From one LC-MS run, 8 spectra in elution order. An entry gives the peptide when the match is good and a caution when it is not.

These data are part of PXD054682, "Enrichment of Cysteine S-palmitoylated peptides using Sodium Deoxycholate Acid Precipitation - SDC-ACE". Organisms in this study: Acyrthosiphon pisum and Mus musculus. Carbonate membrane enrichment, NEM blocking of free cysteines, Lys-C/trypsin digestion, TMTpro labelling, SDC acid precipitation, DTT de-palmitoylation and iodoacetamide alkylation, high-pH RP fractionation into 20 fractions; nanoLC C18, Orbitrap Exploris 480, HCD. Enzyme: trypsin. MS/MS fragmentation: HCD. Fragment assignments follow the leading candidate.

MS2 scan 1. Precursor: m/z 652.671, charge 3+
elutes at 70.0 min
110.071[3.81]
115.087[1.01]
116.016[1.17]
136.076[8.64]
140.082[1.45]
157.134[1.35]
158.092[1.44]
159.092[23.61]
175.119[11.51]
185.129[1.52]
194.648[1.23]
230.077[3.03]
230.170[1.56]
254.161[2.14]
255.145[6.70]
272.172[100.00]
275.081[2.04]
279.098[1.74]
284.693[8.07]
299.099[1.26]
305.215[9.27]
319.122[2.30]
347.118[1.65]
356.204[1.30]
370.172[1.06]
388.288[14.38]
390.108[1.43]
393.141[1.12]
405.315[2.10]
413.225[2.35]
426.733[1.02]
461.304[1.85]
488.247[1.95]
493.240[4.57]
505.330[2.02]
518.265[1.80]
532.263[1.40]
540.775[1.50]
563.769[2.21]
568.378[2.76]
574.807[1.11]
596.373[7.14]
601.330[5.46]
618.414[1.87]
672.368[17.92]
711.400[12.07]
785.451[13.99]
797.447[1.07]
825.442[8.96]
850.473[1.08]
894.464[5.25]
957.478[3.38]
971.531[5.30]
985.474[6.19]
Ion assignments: 175.12 -> y1 +R, 272.17 -> y2 +P, 488.25 -> y4 +TD, 601.33 -> y5 +L, 672.37 -> y6 +A, 785.45 -> y7 +L, 971.53 -> y8 +W, 596.37 -> b2 +K[+304.2071]Y, 711.40 -> b3 +D, 356.20 -> b3^2+, 825.44 -> b4 +N, 413.23 -> b4^2+, 985.47 -> b5 +C[+57.0215], 493.24 -> b5^2+, 158.09 -> y1-17, 254.16 -> y2-18, 255.15 -> y2-17, 370.17 -> y3-17, 405.32 -> a1, 568.38 -> a2, 797.45 -> a4, 957.48 -> a5, 157.13 -> int. LA-28, 185.13 -> int. LA, 230.08 -> int. DN, 275.08 -> int. NC[+57.0215], 279.10 -> int. YD, 319.12 -> int. C[+57.0215]W-28, 347.12 -> int. C[+57.0215]W, 390.11 -> int. DNC[+57.0215], 393.14 -> int. YDN, 136.08 -> immonium Y, 159.09 -> immonium W, 305.22 -> cleaved tag
Peptide: K[+304.2071]YDNC[+57.0215]WLALTDPR
Posterior probability: 65%
Other possibilities: [+304.2071]-KYDNC[+57.0215]WLALTDPR (prob. 35%)
The site of the modification is ambiguous.
Observed mass: 1954.991 Da

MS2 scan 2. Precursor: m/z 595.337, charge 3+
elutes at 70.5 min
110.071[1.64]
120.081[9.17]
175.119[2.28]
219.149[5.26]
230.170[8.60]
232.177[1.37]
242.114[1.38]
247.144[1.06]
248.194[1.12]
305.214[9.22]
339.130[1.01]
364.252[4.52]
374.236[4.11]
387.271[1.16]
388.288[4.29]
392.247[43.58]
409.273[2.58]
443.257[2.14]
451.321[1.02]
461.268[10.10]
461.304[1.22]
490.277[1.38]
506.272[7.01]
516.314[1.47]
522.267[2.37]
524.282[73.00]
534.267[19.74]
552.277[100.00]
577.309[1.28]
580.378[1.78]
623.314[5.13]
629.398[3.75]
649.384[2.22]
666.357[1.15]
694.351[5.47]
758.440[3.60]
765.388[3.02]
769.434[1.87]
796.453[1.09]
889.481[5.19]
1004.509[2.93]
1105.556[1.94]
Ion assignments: 175.12 -> y1 +R, 387.27 -> y3 +VL, 516.31 -> y4 +E, 629.40 -> y5 +L, 758.44 -> y6 +E, 889.48 -> y7 +M, 1004.51 -> y8 +D, 1105.56 -> y9 +T, 769.43 -> y10^2+ +K[+304.2071], 247.14 -> b2 +VF, 219.15 -> a2, 120.08 -> immonium F, 305.21 -> cleaved tag
Peptide: VFK[+304.2071]TDMELEVLR
Posterior probability: 90%
Other possibilities: none in contention
Calculated monoisotopic mass: 1782.9874 Da
Observed mass: 1782.989 Da

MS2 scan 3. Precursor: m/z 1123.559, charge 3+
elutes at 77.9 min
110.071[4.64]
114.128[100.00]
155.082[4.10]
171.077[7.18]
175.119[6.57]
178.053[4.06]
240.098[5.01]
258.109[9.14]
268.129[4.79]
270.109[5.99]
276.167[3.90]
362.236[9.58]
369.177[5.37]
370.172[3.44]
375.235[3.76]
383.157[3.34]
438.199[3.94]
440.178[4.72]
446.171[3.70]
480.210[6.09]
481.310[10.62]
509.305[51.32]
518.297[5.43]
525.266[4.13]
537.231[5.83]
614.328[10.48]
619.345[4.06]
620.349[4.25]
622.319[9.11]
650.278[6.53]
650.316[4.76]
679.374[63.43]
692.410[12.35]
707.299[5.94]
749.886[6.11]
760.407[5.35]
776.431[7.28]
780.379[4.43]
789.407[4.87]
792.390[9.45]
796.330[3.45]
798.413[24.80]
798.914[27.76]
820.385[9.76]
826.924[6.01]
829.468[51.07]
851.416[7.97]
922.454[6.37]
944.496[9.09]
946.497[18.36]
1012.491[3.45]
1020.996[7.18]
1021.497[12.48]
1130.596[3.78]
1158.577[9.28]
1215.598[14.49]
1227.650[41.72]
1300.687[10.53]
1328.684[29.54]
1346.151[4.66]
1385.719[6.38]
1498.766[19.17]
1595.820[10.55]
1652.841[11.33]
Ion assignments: 175.12 -> y1 +R, 276.17 -> y2 +T, 375.24 -> y3 +V, 692.41 -> y6 +GFL, 829.47 -> y7 +H, 944.50 -> y8 +D, 1130.60 -> y10 +SV, 1227.65 -> y11 +P, 614.33 -> y11^2+, 1385.72 -> y13 +GT, 749.89 -> y14^2+ +P[+15.9949], 1595.82 -> y15 +P, 798.41 -> y15^2+, 1652.84 -> y16 +G, 826.92 -> y16^2+, 1021.00 -> y20^2+, 362.24 -> b1 +[+304.2071]-G, 509.31 -> b2 +F, 679.37 -> b4 +P[+15.9949]G, 776.43 -> b5 +P, 946.50 -> b7 +P[+15.9949]G, 1158.58 -> b9 +PD, 1215.60 -> b10 +G, 1328.68 -> b11 +L, 789.41 -> y15-18^2+, 1012.49 -> y20-17^2+, 481.31 -> a2, 1300.69 -> a11, 155.08 -> int. GP, 171.08 -> int. P[+15.9949]G, 240.10 -> int. P[+15.9949]GS-18, 258.11 -> int. P[+15.9949]GS, 268.13 -> int. P[+15.9949]GP, 270.11 -> int. GPD, 369.18 -> int. PP[+15.9949]GT, 383.16 -> int. P[+15.9949]GPD, 438.20 -> int. P[+15.9949]GPP[+15.9949]G, 440.18 -> int. P[+15.9949]GPDG, 446.17 -> int. P[+15.9949]GSMG, 480.21 -> int. PP[+15.9949]GPD, 537.23 -> int. PP[+15.9949]GPDG, 110.07 -> immonium H, 798.91 -> y15^2+ isotope, 1021.50 -> y20^2+ isotope
Peptide: [+304.2071]-GFP[+15.9949]GPP[+15.9949]GPDGLP[+15.9949]GSMGPP[+15.9949]GTPSVDHGFLVTR
Posterior probability: 45%
Other possibilities: [+304.2071]-GFP[+15.9949]GPP[+15.9949]GPDGLPGSM[+15.9949]GPP[+15.9949]GTPSVDHGFLVTR (prob. 30%)
The site of the modification is ambiguous.
Observed mass: 3367.655 Da

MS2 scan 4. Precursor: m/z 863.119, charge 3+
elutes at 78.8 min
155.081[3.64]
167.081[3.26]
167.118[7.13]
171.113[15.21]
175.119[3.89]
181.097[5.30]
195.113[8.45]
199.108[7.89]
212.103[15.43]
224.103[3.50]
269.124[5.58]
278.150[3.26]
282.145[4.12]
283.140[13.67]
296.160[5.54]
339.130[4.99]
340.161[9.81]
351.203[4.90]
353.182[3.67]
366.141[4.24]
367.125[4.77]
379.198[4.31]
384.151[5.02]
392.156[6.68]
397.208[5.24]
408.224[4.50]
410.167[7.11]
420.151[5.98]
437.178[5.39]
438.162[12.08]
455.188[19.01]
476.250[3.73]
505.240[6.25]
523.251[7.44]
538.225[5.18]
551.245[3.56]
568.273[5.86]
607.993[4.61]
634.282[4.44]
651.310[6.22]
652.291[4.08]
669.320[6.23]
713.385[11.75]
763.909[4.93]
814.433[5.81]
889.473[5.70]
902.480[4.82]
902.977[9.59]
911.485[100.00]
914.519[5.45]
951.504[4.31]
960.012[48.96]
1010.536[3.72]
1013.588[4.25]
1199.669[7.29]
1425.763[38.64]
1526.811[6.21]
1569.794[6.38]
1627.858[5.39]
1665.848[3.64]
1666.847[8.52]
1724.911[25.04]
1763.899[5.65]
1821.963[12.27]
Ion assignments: 175.12 -> y1 +R, 914.52 -> y4 +K[+304.2071]FC[+57.0215], 1013.59 -> y5 +V, 1199.67 -> y6 +W, 1425.76 -> y8 +PE, 713.39 -> y8^2+, 1526.81 -> y9 +T, 763.91 -> y9^2+, 1627.86 -> y10 +T, 814.43 -> y10^2+, 1724.91 -> y11 +P, 1821.96 -> y12 +P, 911.49 -> y12^2+, 960.01 -> y13^2+ +P, 1010.54 -> y14^2+ +T, 384.15 -> b4, 455.19 -> b5 +A, 568.27 -> b6 +L, 669.32 -> b7 +T, 902.48 -> y12-18^2+, 902.98 -> y12-17^2+, 951.50 -> y13-17^2+, 366.14 -> b4-18, 367.13 -> b4-17, 437.18 -> b5-18, 438.16 -> b5-17, 551.25 -> b6-17, 651.31 -> b7-18, 652.29 -> b7-17, 155.08 -> int. GP, 167.12 -> int. PP-28, 171.11 -> int. TP-28, 181.10 -> int. TP-18, 195.11 -> int. PP, 199.11 -> int. TP, 212.10 -> int. PN, 269.12 -> int. GPN, 278.15 -> int. TPP-18, 283.14 -> int. PNA, 296.16 -> int. TPP, 340.16 -> int. GPNA, 397.21 -> int. PPTT
Peptide: DGPNALTPPPTTPEWVK[+304.2071]FC[+57.0215]R
Posterior probability: 99%
Other possibilities: none in contention
Calculated monoisotopic mass: 2586.3225 Da
Observed mass: 2586.335 Da

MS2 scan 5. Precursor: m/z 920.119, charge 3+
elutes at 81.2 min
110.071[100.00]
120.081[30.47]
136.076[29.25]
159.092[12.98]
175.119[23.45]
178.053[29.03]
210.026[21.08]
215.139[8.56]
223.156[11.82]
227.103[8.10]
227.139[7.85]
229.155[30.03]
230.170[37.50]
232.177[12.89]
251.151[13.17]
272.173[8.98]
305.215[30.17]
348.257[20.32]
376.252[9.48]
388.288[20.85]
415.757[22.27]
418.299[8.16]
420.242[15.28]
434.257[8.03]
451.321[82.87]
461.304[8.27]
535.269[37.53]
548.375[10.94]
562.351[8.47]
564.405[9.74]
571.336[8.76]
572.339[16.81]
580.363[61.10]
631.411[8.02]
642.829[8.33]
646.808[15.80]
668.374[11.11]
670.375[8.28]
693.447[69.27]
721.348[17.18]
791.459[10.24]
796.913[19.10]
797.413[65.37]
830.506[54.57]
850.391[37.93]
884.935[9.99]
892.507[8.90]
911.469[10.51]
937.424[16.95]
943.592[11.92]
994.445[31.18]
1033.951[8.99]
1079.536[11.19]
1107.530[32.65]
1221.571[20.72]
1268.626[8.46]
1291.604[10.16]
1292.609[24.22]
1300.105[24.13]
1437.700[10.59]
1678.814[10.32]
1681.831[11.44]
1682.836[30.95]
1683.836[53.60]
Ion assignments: 451.32 -> y1 +K[+304.2071], 580.36 -> y2 +E, 693.45 -> y3 +L, 830.51 -> y4 +H, 415.76 -> y4^2+, 943.59 -> y5 +L, 911.47 -> y13^2+, 420.24 -> b1 +[+304.2071]-D, 535.27 -> b2 +D, 721.35 -> b3 +W, 850.39 -> b4 +E, 937.42 -> b5 +S, 994.45 -> b6 +G, 1107.53 -> b7 +L, 1221.57 -> b8 +N, 1292.61 -> b9 +A, 562.35 -> y2-18, 1079.54 -> a7, 223.16 -> int. LH-28, 251.15 -> int. LH, 110.07 -> immonium H, 159.09 -> immonium W, 305.22 -> cleaved tag
Peptide: [+304.2071]-DDWESGLNAM[+31.9898]EC[+57.0215]ALHLEK[+304.2071]
Posterior probability: 85%
Other possibilities: none in contention
Calculated monoisotopic mass: 2757.3235 Da
Observed mass: 2757.335 Da

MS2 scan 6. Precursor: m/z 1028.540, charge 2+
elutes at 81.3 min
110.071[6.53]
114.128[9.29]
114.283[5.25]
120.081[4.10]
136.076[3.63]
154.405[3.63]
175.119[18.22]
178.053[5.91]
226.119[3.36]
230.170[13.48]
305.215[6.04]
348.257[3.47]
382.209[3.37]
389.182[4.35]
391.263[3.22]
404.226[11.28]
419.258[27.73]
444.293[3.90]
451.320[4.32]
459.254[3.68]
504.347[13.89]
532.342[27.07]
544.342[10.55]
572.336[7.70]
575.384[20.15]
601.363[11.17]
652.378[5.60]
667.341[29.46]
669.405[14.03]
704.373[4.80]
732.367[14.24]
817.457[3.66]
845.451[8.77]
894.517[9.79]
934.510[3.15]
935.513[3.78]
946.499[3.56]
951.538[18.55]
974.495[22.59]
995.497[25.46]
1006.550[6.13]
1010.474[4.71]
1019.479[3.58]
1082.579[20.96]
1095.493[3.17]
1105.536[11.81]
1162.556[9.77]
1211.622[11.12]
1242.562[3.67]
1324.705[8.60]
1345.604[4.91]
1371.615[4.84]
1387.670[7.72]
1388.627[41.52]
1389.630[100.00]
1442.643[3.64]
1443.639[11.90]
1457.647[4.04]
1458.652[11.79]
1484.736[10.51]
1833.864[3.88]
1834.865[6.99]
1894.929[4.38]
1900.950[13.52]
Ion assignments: 175.12 -> y1 +R, 444.29 -> y4 +GVL, 669.41 -> y6 +PQ, 894.52 -> y8 +PQ, 951.54 -> y9 +G, 1082.58 -> y10 +M, 1211.62 -> y11 +E, 1324.71 -> y12 +L, 459.25 -> b2 +[+304.2071]-N[-17.0265]G, 572.34 -> b3 +I, 732.37 -> b4 +C[+57.0215], 845.45 -> b5 +L, 974.50 -> b6 +E, 1105.54 -> b7 +M, 1162.56 -> b8 +G, 1387.67 -> b10 +PQ, 652.38 -> y6-17, 934.51 -> y9-17, 544.34 -> a3, 704.37 -> a4, 817.46 -> a5, 946.50 -> a6, 382.21 -> int. PQGV, 305.22 -> cleaved tag
Peptide: [+304.2071]-N[-17.0265]GIC[+57.0215]LEMGPQPQGVLR
Posterior probability: 30%
Other possibilities: none in contention
Observed mass: 2055.065 Da

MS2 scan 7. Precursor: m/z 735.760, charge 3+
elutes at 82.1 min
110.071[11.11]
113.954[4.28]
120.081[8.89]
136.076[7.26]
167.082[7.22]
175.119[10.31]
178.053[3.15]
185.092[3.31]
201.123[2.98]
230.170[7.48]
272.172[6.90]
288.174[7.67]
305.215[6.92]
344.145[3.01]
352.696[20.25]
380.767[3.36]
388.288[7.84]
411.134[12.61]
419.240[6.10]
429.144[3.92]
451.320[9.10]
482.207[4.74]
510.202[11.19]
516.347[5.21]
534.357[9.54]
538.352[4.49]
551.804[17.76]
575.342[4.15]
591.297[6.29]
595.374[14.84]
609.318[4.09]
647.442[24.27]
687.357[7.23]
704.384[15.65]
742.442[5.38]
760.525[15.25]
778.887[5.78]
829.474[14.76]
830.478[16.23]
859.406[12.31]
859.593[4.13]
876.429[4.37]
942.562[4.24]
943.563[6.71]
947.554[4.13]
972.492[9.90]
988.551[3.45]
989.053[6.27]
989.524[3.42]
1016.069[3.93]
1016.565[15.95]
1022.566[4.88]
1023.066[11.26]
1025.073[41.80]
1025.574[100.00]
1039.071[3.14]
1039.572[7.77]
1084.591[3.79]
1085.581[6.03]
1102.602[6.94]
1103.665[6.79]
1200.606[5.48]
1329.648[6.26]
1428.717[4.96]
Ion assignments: 175.12 -> y1 +R, 272.17 -> y2 +P, 419.24 -> y3 +F, 575.34 -> y4 +R, 288.17 -> y4^2+, 704.38 -> y5 +E, 352.70 -> y5^2+, 876.43 -> y7 +GD, 989.52 -> y8 +L, 1102.60 -> y9 +I, 551.80 -> y9^2+, 609.32 -> y10^2+ +D, 534.36 -> b2 +[+304.2071]-KT, 647.44 -> b3 +L, 760.53 -> b4 +L, 380.77 -> b4^2+, 859.59 -> b5 +V, 1103.67 -> b7 +ED, 1016.07 -> b15^2+, 687.36 -> y5-17, 859.41 -> y7-17, 972.49 -> y8-17, 1084.59 -> y9-18, 1085.58 -> y9-17, 1200.61 -> y10-17, 1329.65 -> y11-17, 1428.72 -> y12-17, 516.35 -> b2-18, 742.44 -> b11-18^2+, 344.15 -> int. VED, 120.08 -> immonium F, 305.22 -> cleaved tag
Peptide: [+304.2071]-KTLLVEDILGDERFPR
Posterior probability: 85%
Other possibilities: K[+304.2071]TLLVEDILGDERFPR (prob. 15%)
The site of the modification is ambiguous.
Calculated monoisotopic mass: 2204.2490 Da
Observed mass: 2204.258 Da

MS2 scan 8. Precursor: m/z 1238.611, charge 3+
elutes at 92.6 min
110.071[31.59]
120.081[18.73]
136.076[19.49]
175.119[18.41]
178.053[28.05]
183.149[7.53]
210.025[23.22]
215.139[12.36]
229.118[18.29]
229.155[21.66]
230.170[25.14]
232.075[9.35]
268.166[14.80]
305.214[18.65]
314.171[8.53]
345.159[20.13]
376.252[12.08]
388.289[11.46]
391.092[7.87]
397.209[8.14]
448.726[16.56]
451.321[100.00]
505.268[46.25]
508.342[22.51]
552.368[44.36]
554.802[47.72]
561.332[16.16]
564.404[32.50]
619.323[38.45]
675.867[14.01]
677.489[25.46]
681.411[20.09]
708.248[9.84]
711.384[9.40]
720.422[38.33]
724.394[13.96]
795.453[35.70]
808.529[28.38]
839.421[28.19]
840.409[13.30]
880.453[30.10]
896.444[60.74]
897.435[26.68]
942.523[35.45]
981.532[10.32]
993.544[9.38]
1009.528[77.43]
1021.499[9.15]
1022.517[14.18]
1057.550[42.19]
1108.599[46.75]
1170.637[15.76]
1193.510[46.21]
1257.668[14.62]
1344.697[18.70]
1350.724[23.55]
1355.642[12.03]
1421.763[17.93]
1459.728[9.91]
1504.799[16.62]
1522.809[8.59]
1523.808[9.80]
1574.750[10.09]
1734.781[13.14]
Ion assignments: 451.32 -> y1 +K[+304.2071], 552.37 -> y2 +T, 681.41 -> y3 +E, 795.45 -> y4 +N, 942.52 -> y5 +F, 1057.55 -> y6 +D, 1170.64 -> y7 +L, 1257.67 -> y8 +S, 1344.70 -> y9 +S, 1459.73 -> y10 +D, 1574.75 -> y11 +N[+0.9840], 1734.78 -> y12 +C[+57.0215], 376.25 -> b1 +[+304.2071]-A, 561.33 -> b3 +GQ, 724.39 -> b4 +Y, 839.42 -> b5 +D, 896.44 -> b6 +G, 1009.53 -> b7 +L, 1108.60 -> b8 +V, 1350.72 -> b10 +EL, 1421.76 -> b11 +A, 1522.81 -> b12 +T, 1504.80 -> b12-18, 981.53 -> a7, 215.14 -> int. TI, 229.12 -> int. VE, 232.08 -> int. C[+57.0215]A, 314.17 -> int. ELA, 345.16 -> int. IC[+57.0215]A, 391.09 -> int. C[+57.0215]N[+0.9840]D, 120.08 -> immonium F, 136.08 -> immonium Y, 305.21 -> cleaved tag, 1523.81 -> b12 isotope
Peptide: [+304.2071]-AGQYDGLVELATIC[+57.0215]ALC[+57.0215]N[+0.9840]DSSLDFNETK[+304.2071]
Posterior probability: 90%
Other possibilities: none in contention
Calculated monoisotopic mass: 3712.8097 Da
Observed mass: 3712.811 Da